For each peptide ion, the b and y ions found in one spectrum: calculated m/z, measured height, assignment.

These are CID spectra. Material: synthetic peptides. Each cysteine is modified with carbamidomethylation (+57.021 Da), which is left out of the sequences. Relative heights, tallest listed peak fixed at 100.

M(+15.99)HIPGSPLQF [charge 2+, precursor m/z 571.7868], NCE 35
m_z=166.086, abundance=2, id=y1
m_z=285.102, abundance=4, id=b2
m_z=294.145, abundance=7, id=y2
m_z=320.150, abundance=1, id=b6(2+)
m_z=368.676, abundance=7, id=b7(2+)
m_z=398.186, abundance=30, id=b3
m_z=407.229, abundance=2, id=y3
m_z=425.218, abundance=17, id=b8(2+)
m_z=489.247, abundance=100, id=b9(2+)
m_z=495.238, abundance=1, id=b4
m_z=498.269, abundance=1, id=y9(2+)
m_z=504.282, abundance=22, id=y4
m_z=552.260, abundance=2, id=b5
m_z=591.314, abundance=2, id=y5
m_z=639.292, abundance=25, id=b6
m_z=648.335, abundance=1, id=y6
m_z=736.345, abundance=2, id=b7
m_z=745.388, abundance=22, id=y7
m_z=849.429, abundance=19, id=b8
m_z=858.472, abundance=1, id=y8
m_z=977.487, abundance=8, id=b9
m_z=995.531, abundance=1, id=y9

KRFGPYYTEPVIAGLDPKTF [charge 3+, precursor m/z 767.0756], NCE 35
m_z=245.150, abundance=1, id=b4(2+)
m_z=267.134, abundance=2, id=y2
m_z=285.203, abundance=1, id=b2
m_z=304.158, abundance=1, id=y5(2+)
m_z=375.208, abundance=1, id=b6(2+)
m_z=389.211, abundance=1, id=y7(2+)
m_z=395.229, abundance=1, id=y3
m_z=432.272, abundance=1, id=b3
m_z=456.740, abundance=1, id=b7(2+)
m_z=481.271, abundance=1, id=y9(2+)
m_z=489.293, abundance=1, id=b4
m_z=492.282, abundance=25, id=y4
m_z=507.264, abundance=2, id=b8(2+)
m_z=530.805, abundance=1, id=y10(2+)
m_z=571.785, abundance=14, id=b9(2+)
m_z=579.332, abundance=5, id=y11(2+)
m_z=586.346, abundance=1, id=b5
m_z=607.309, abundance=3, id=y5
m_z=620.311, abundance=2, id=b10(2+)
m_z=643.853, abundance=1, id=y12(2+)
m_z=669.846, abundance=8, id=b11(2+)
m_z=694.377, abundance=1, id=y13(2+)
m_z=720.393, abundance=2, id=y6
m_z=726.388, abundance=16, id=b12(2+)
m_z=749.409, abundance=6, id=b6
m_z=761.906, abundance=1, id=b13(2+)
m_z=777.414, abundance=7, id=y7
m_z=790.417, abundance=4, id=b14(2+)
m_z=846.959, abundance=9, id=b15(2+)
m_z=848.451, abundance=11, id=y8
m_z=857.440, abundance=1, id=y15(2+)
m_z=904.473, abundance=100, id=b16(2+)
m_z=905.967, abundance=9, id=y16(2+)
m_z=912.473, abundance=2, id=b7
m_z=934.477, abundance=1, id=y17(2+)
m_z=952.999, abundance=2, id=b17(2+)
m_z=961.535, abundance=6, id=y9
m_z=1008.012, abundance=1, id=y18(2+)
m_z=1013.520, abundance=1, id=b8
m_z=1017.046, abundance=16, id=b18(2+)
m_z=1060.604, abundance=1, id=y10
m_z=1067.570, abundance=4, id=b19(2+)
m_z=1086.062, abundance=1, id=y19(2+)
m_z=1142.563, abundance=6, id=b9
m_z=1157.656, abundance=7, id=y11
m_z=1239.616, abundance=1, id=b10
m_z=1286.699, abundance=1, id=y12
m_z=1338.684, abundance=1, id=b11
m_z=1387.747, abundance=1, id=y13
m_z=1451.768, abundance=1, id=b12
m_z=1550.810, abundance=1, id=y14
m_z=1692.911, abundance=1, id=b15
m_z=1713.873, abundance=1, id=y15
m_z=1807.938, abundance=1, id=b16

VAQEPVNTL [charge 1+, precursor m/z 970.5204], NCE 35
m_z=299.171, abundance=1, id=b3
m_z=347.193, abundance=3, id=y3
m_z=428.214, abundance=6, id=b4
m_z=525.267, abundance=19, id=b5
m_z=543.314, abundance=100, id=y5
m_z=624.335, abundance=22, id=b6
m_z=672.356, abundance=12, id=y6
m_z=738.378, abundance=26, id=b7
m_z=800.415, abundance=15, id=y7
m_z=839.426, abundance=52, id=b8
m_z=871.452, abundance=1, id=y8

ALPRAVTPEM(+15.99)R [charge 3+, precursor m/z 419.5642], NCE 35
m_z=175.119, abundance=3, id=y1
m_z=185.128, abundance=16, id=b2
m_z=219.645, abundance=1, id=b4(2+)
m_z=226.102, abundance=1, id=y3(2+)
m_z=255.163, abundance=1, id=b5(2+)
m_z=274.628, abundance=14, id=y4(2+)
m_z=282.181, abundance=1, id=b3
m_z=304.698, abundance=6, id=b6(2+)
m_z=322.154, abundance=1, id=y2
m_z=325.152, abundance=3, id=y5(2+)
m_z=355.221, abundance=10, id=b7(2+)
m_z=403.748, abundance=1, id=b8(2+)
m_z=410.205, abundance=3, id=y7(2+)
m_z=438.282, abundance=1, id=b4
m_z=451.197, abundance=1, id=y3
m_z=468.269, abundance=1, id=b9(2+)
m_z=488.256, abundance=20, id=y8(2+)
m_z=509.319, abundance=1, id=b5
m_z=536.782, abundance=100, id=y9(2+)
m_z=541.787, abundance=7, id=b10(2+)
m_z=548.250, abundance=9, id=y4
m_z=593.324, abundance=1, id=y10(2+)
m_z=608.388, abundance=1, id=b6
m_z=649.297, abundance=2, id=y5
m_z=709.436, abundance=4, id=b7
m_z=748.366, abundance=1, id=y6

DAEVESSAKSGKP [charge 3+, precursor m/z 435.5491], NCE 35
m_z=151.097, abundance=1, id=y3(2+)
m_z=187.071, abundance=23, id=b2
m_z=244.166, abundance=1, id=y2
m_z=258.661, abundance=1, id=y5(2+)
m_z=294.179, abundance=1, id=y6(2+)
m_z=301.187, abundance=1, id=y3
m_z=316.114, abundance=15, id=b3
m_z=337.695, abundance=2, id=y7(2+)
m_z=381.211, abundance=12, id=y8(2+)
m_z=388.219, abundance=5, id=y4
m_z=415.182, abundance=12, id=b4
m_z=445.733, abundance=29, id=y9(2+)
m_z=459.214, abundance=1, id=b9(2+)
m_z=495.267, abundance=72, id=y10(2+)
m_z=502.730, abundance=4, id=b10(2+)
m_z=531.241, abundance=2, id=b11(2+)
m_z=544.225, abundance=3, id=b5
m_z=559.788, abundance=100, id=y11(2+)
m_z=587.351, abundance=2, id=y6
m_z=595.288, abundance=4, id=b12(2+)
m_z=595.307, abundance=4, id=y12(2+)
m_z=631.257, abundance=1, id=b6
m_z=674.383, abundance=1, id=y7
m_z=718.289, abundance=1, id=b7
m_z=761.415, abundance=1, id=y8
m_z=789.326, abundance=1, id=b8
m_z=890.458, abundance=1, id=y9
m_z=917.421, abundance=1, id=b9
m_z=1004.453, abundance=1, id=b10
m_z=1061.475, abundance=1, id=b11
m_z=1118.569, abundance=1, id=y11

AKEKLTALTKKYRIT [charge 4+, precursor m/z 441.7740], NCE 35
m_z=153.097, abundance=1, id=b4(3+)
m_z=165.095, abundance=1, id=b3(2+)
m_z=190.792, abundance=1, id=b5(3+)
m_z=195.129, abundance=1, id=y3(2+)
m_z=200.139, abundance=12, id=b2
m_z=224.474, abundance=1, id=b6(3+)
m_z=227.475, abundance=1, id=y5(3+)
m_z=229.142, abundance=1, id=b4(2+)
m_z=233.150, abundance=1, id=y2
m_z=248.153, abundance=1, id=b7(3+)
m_z=270.173, abundance=1, id=y6(3+)
m_z=276.661, abundance=18, id=y4(2+)
m_z=285.684, abundance=19, id=b5(2+)
m_z=285.848, abundance=19, id=b8(3+)
m_z=303.855, abundance=1, id=y7(3+)
m_z=329.182, abundance=7, id=b3
m_z=336.208, abundance=8, id=b6(2+)
m_z=340.708, abundance=52, id=y5(2+)
m_z=341.550, abundance=5, id=y8(3+)
m_z=365.229, abundance=4, id=y9(3+)
m_z=371.727, abundance=7, id=b7(2+)
m_z=389.251, abundance=5, id=y3
m_z=398.912, abundance=50, id=y10(3+)
m_z=404.927, abundance=52, id=b11(3+)
m_z=428.269, abundance=11, id=b8(2+)
m_z=455.279, abundance=16, id=y7(2+)
m_z=457.277, abundance=14, id=b4
m_z=459.282, abundance=2, id=b12(3+)
m_z=478.792, abundance=1, id=b9(2+)
m_z=479.305, abundance=12, id=y12(3+)
m_z=511.821, abundance=29, id=y8(2+)
m_z=542.840, abundance=13, id=b10(2+)
m_z=547.340, abundance=100, id=y9(2+)
m_z=552.314, abundance=64, id=y4
m_z=565.017, abundance=43, id=y14(3+)
m_z=570.361, abundance=7, id=b5
m_z=597.864, abundance=67, id=y10(2+)
m_z=606.887, abundance=1, id=b11(2+)
m_z=654.406, abundance=22, id=y11(2+)
m_z=671.409, abundance=3, id=b6
m_z=680.409, abundance=21, id=y5
m_z=718.453, abundance=2, id=y12(2+)
m_z=742.446, abundance=2, id=b7
m_z=766.470, abundance=1, id=b13(2+)
m_z=782.975, abundance=3, id=y13(2+)
m_z=808.504, abundance=2, id=y6
m_z=855.530, abundance=3, id=b8
m_z=909.552, abundance=1, id=y7
m_z=956.578, abundance=5, id=b9
m_z=1022.636, abundance=1, id=y8
m_z=1084.672, abundance=1, id=b10

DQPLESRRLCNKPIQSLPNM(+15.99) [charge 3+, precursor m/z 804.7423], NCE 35
m_z=244.093, abundance=1, id=b2
m_z=280.096, abundance=1, id=y2
m_z=341.146, abundance=1, id=b3
m_z=377.149, abundance=20, id=y3
m_z=454.230, abundance=2, id=b4
m_z=490.233, abundance=4, id=y4
m_z=522.281, abundance=1, id=y9(2+)
m_z=548.299, abundance=2, id=b9(2+)
m_z=577.265, abundance=1, id=y5
m_z=579.303, abundance=1, id=y10(2+)
m_z=583.272, abundance=1, id=b5
m_z=628.314, abundance=1, id=b10(2+)
m_z=659.318, abundance=1, id=y11(2+)
m_z=670.304, abundance=1, id=b6
m_z=685.336, abundance=1, id=b11(2+)
m_z=715.860, abundance=1, id=y12(2+)
m_z=793.911, abundance=1, id=y13(2+)
m_z=797.910, abundance=1, id=b13(2+)
m_z=818.408, abundance=1, id=y7
m_z=826.405, abundance=1, id=b7
m_z=854.452, abundance=4, id=b14(2+)
m_z=871.961, abundance=1, id=y14(2+)
m_z=915.460, abundance=3, id=y8
m_z=915.477, abundance=3, id=y15(2+)
m_z=918.481, abundance=7, id=b15(2+)
m_z=961.997, abundance=9, id=b16(2+)
m_z=979.999, abundance=1, id=y16(2+)
m_z=982.506, abundance=1, id=b8
m_z=1018.539, abundance=100, id=b17(2+)
m_z=1036.541, abundance=1, id=y17(2+)
m_z=1043.555, abundance=4, id=y9
m_z=1067.065, abundance=2, id=b18(2+)
m_z=1085.067, abundance=5, id=y18(2+)
m_z=1095.591, abundance=1, id=b9
m_z=1124.087, abundance=6, id=b19(2+)
m_z=1157.598, abundance=1, id=y10
m_z=1317.629, abundance=1, id=y11
m_z=1369.664, abundance=1, id=b11
m_z=1430.713, abundance=1, id=y12